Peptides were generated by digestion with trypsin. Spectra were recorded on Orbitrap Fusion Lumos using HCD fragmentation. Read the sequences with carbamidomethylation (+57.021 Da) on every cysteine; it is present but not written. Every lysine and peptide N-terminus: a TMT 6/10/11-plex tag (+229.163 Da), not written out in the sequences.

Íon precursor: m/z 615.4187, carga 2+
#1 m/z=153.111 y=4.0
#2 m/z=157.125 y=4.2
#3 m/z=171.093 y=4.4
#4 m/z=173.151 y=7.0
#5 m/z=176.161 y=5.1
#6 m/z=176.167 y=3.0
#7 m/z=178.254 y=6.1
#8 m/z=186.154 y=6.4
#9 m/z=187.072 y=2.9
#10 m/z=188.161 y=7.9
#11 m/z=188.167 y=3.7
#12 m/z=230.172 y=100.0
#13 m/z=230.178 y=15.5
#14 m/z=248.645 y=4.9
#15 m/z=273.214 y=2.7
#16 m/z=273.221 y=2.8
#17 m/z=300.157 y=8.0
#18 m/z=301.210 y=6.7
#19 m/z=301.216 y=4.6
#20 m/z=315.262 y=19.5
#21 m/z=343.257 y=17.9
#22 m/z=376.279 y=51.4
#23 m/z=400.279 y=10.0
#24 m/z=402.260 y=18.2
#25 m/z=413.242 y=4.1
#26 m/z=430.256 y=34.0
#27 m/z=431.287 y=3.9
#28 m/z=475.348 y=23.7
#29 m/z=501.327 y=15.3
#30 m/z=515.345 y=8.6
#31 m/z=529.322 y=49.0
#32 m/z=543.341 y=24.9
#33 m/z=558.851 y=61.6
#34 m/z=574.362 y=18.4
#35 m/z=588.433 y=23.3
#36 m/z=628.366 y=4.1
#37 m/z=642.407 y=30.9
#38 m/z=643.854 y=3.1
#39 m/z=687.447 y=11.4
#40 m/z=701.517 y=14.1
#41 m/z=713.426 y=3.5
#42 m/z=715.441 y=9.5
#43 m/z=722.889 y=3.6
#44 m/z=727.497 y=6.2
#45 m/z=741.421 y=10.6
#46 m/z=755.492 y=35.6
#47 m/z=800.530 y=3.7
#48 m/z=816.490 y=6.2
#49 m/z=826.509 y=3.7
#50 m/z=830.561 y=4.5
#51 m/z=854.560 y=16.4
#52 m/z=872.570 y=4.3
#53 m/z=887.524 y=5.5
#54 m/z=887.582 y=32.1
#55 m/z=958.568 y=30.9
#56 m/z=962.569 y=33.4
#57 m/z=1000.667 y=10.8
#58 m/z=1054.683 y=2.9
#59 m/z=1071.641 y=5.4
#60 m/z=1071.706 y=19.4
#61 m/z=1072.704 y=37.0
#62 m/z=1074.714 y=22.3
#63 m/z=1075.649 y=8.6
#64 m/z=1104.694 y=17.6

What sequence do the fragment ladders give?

Neutral precursor mass: 1228.823 Da, from m/z 615.4187 at charge 2+.

Reading from the C-terminal end, the y series starts at water plus a proton (19.018):
y1 376.279: +357.261 = K(+229.16)
y2 475.348: +99.069 = V
y3 588.433: +113.085 = L/I
y4 701.517: +113.084 = L/I
y5 830.561: +129.044 = E
y6 887.582: +57.021 = G
Step from the last y ion to MH+: 342.25 = L/I with the terminal +229.16

b-ion ladder, read starting at the N-terminus, from a single proton (1.007):
b1 343.257: +342.250 = L/I with the terminal +229.16
b2 400.279: +57.022 = G
b3 529.322: +129.043 = E
b4 642.407: +113.085 = L/I
b5 755.492: +113.085 = L/I
b6 854.560: +99.068 = V
From the end of the b ladder to the whole peptide (MH+, less water): 357.26 = K(+229.16)

We match the spectrum to IGEILVK, calculated mass 1228.816 Da. Note that the steps do not separate L from I.

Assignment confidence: 0.99
Peak annotations:
230.17  tag ion
300.16  internal GEI
315.26  a1+
343.26  b1+
376.28  y1+
400.28  b2+
413.24  internal GEIL
475.35  y2+
501.33  a3+
529.32  b3+
588.43  y3+
642.41  b4+
701.52  y4+
727.50  a5+
755.49  b5+
830.56  y5+
854.56  b6+
887.58  y6+